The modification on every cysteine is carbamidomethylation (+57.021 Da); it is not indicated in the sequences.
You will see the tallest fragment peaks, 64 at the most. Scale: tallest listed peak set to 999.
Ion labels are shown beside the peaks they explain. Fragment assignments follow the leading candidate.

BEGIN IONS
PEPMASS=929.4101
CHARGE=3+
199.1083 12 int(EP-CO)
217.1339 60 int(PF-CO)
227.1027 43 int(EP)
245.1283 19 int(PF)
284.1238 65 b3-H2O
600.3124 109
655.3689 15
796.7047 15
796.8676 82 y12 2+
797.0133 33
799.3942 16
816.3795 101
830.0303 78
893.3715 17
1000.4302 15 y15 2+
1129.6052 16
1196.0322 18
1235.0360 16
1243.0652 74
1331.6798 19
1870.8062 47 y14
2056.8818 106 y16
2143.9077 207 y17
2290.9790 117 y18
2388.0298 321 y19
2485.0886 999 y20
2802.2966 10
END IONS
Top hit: ATEPPFSGEYDNFYEQGTYVCRR - 90%
Formula: C123H172N32O41S
Precursor mass error: +0.2 ppm
Explained intensity: 80%
Bonds covered: 8 of 22
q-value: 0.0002

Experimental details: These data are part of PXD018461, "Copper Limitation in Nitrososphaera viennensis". Species of origin: Nitrososphaera viennensis EN76. The proteins were cleaved with trypsin. Note that the instrument was Q Exactive Plus. These are deconvoluted peaks, so an ion of higher charge, the precursor included, can appear at its 1+ m/z.